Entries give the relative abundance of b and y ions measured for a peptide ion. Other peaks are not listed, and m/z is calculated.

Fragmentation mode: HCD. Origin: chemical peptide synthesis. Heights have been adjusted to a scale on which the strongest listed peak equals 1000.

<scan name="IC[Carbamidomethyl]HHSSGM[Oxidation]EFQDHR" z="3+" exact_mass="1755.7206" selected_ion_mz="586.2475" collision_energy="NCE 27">
<mz_array>312.18 742.31 723.28 528.21 673.78 555.26 822.33 463.68 702.33 605.25 175.12 274.12 411.18 831.37 427.20 1035.43</mz_array>
<intensity_array>1000 902 721 672 558 541 475 394 394 361 295 262 246 229 213 131</intensity_array>
<ann>"y2+" "y12++" "b12++" "b9++" "y11++" "y4+" "y13++" "b8++" "y5+" "y10++" "y1+" "b2+" "b3+" "y6+" "y3+" "y8+"</ann>
</scan>

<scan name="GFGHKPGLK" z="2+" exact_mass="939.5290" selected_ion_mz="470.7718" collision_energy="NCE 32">
<mz_array>368.73 414.27 147.11 736.45 542.37 340.22 399.18 794.43 205.10 527.27 442.26 679.42 397.72</mz_array>
<intensity_array>1000 1000 790 650 600 570 480 360 350 280 270 150 110</intensity_array>
<ann>"y7++" "y4+" "y1+" "y7+" "y5+" "y6++" "b4+" "b8+" "b2+" "b5+" "y8++" "y6+" "b8++"</ann>
</scan>

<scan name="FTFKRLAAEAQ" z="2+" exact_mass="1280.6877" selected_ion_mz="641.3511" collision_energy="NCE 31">
<mz_array>147.08 568.32 218.11 1064.59 1135.63 532.80 249.12 1033.58 864.51 517.29 567.82 935.55 886.51 758.42 468.28 680.39 418.19 793.47 524.29 347.16 432.76 1134.63 602.31</mz_array>
<intensity_array>1000 660 620 550 540 490 290 290 250 240 240 210 170 150 100 100 90 70 60 50 50 40 20</intensity_array>
<ann>"y1+" "b10++" "y2+" "b9+" "b10+" "b9++" "b2+" "y9+" "b7+" "y9++" "y10++" "b8+" "y8+" "y7+" "b8++" "b5+" "y4+" "b6+" "b4+" "y3+" "b7++" "y10+" "y6+"</ann>
</scan>

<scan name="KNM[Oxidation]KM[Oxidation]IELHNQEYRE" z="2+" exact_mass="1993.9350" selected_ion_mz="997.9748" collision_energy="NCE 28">
<mz_array>467.22 838.37 975.43 1088.51 1217.55 924.45 1330.64</mz_array>
<intensity_array>1000 1000 1000 1000 1000 500 500</intensity_array>
<ann>"y3+" "y6+" "y7+" "y8+" "y9+" "b14++" "y10+"</ann>
</scan>

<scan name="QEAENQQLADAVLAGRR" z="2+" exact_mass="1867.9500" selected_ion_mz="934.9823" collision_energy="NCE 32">
<mz_array>742.47 806.43 175.12 706.39 1127.50 258.11 329.15 572.23 857.50 928.53 700.29 770.91 1041.62 1694.85 458.19 459.28 388.24 649.37 1169.67 828.35 847.93 870.95 941.43 1012.47 585.34 671.43 1411.78 331.22 1481.72 1611.86</mz_array>
<intensity_array>1000 530 350 350 130 120 90 90 70 70 60 60 60 60 50 50 40 40 40 30 30 30 30 30 20 20 20 10 10 10</intensity_array>
<ann>"y7+" "y15++" "y1+" "y13++" "b10+" "b2+" "b3+" "b5+" "y8+" "y9+" "b6+" "y14++" "y10+" "b16+" "b4+" "y4+" "y3+" "y12++" "y11+" "b7+" "b16++" "y16++" "b8+" "b9+" "y11++" "y6+" "y13+" "y2+" "b14+" "y15+"</ann>
</scan>

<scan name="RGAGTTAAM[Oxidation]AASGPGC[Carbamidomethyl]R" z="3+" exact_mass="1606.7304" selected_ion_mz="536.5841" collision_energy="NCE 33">
<mz_array>633.28 686.36 417.20 704.31 615.32 546.25 775.35 343.68 489.22 833.39 245.12 544.28 308.16 452.72 904.43 175.12 392.17 922.39 273.63 443.24 317.14 975.47 488.24 993.42</mz_array>
<intensity_array>1000 850 540 510 460 440 440 410 310 210 150 140 120 110 90 60 60 50 40 40 20 20 10 10</intensity_array>
<ann>"y6+" "b8+" "b9++" "y7+" "b7+" "y5+" "y8+" "b8++" "y4+" "b9+" "y4++" "b6+" "b7++" "b10++" "b10+" "y1+" "y3+" "y9+" "y5++" "b5+" "y6++" "b11+" "b11++" "y10+"</ann>
</scan>

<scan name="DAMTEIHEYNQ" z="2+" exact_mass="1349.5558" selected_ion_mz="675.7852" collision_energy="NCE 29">
<mz_array>147.08 187.07 1033.46 261.12 318.11 690.28 927.39 1090.45 803.37 932.41 1204.49 419.16 798.35 1164.50 548.20 661.29 424.18 582.75 602.75 553.23</mz_array>
<intensity_array>1000 650 550 490 320 320 310 290 240 220 200 190 150 140 100 60 50 50 50 30</intensity_array>
<ann>"y1+" "b2+" "y8+" "y2+" "b3+" "y5+" "b8+" "b9+" "y6+" "y7+" "b10+" "b4+" "b7+" "y9+" "b5+" "b6+" "y3+" "y9++" "b10++" "y4+"</ann>
</scan>

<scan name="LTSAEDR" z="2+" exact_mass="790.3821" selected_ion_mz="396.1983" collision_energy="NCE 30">
<mz_array>577.26 678.31 175.12 490.23 290.15 215.14 419.19</mz_array>
<intensity_array>1000 480 190 150 140 130 80</intensity_array>
<ann>"y5+" "y6+" "y1+" "y4+" "y2+" "b2+" "y3+"</ann>
</scan>

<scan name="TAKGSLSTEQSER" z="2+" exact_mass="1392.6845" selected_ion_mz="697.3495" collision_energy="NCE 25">
<mz_array>611.31 1093.51 836.37 558.32 949.46 1036.49 749.34 301.19 445.24 646.83 358.21 519.25 645.36 175.12 648.29 1221.61 391.19 875.45 173.09 1219.58 746.40</mz_array>
<intensity_array>1000 550 300 150 130 120 110 90 90 90 70 60 60 50 50 50 40 40 30 30 20</intensity_array>
<ann>"y11++" "y10+" "y7+" "b6+" "y8+" "y9+" "y6+" "b3+" "b5+" "y12++" "b4+" "y4+" "b7+" "y1+" "y5+" "y11+" "y3+" "b9+" "b2+" "b12+" "b8+"</ann>
</scan>

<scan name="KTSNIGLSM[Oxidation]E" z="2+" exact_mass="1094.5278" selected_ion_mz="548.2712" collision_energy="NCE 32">
<mz_array>295.10 382.13 714.41 544.31 601.33 148.06 801.45 552.23 431.22 948.48 230.15 301.17 317.18 665.32 495.21</mz_array>
<intensity_array>1000 950 890 750 610 570 370 190 160 110 100 100 100 80 70</intensity_array>
<ann>"y2+" "y3+" "b7+" "b5+" "b6+" "y1+" "b8+" "y5+" "b4+" "b9+" "b2+" "b6++" "b3+" "y6+" "y4+"</ann>
</scan>

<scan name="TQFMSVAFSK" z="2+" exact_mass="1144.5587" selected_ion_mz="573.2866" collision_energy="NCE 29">
<mz_array>916.46 230.11 769.39 638.35 452.25 377.18 381.21 234.14 551.32 147.11 1044.52</mz_array>
<intensity_array>1000 710 320 260 150 130 130 90 80 30 10</intensity_array>
<ann>"y8+" "b2+" "y7+" "y6+" "y4+" "b3+" "y3+" "y2+" "y5+" "y1+" "y9+"</ann>
</scan>

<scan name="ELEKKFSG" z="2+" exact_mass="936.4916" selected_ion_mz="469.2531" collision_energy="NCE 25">
<mz_array>695.37 404.73 566.33 163.07 243.13 438.23 348.19 431.74 775.43 310.14 372.18 283.67 628.37 388.22 808.46</mz_array>
<intensity_array>1000 750 610 530 440 380 200 170 160 140 100 90 90 50 50</intensity_array>
<ann>"y6+" "y7++" "y5+" "y2+" "b2+" "y4+" "y6++" "b7++" "b6+" "y3+" "b3+" "y5++" "b5+" "b6++" "y7+"</ann>
</scan>

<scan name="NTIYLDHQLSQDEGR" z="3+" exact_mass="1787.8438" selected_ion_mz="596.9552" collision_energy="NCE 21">
<mz_array>730.84 787.38 216.10 649.31 329.18 691.30 592.77 604.27 837.91 476.21 535.25 804.38 361.18 492.25 779.36 985.47</mz_array>
<intensity_array>1000 910 240 150 100 90 80 50 40 30 30 30 20 20 20 20</intensity_array>
<ann>"y12++" "y13++" "b2+" "y11++" "b3+" "y6+" "y10++" "y5+" "y14++" "y4+" "y9++" "y7+" "y3+" "b4+" "b13++" "b8+"</ann>
</scan>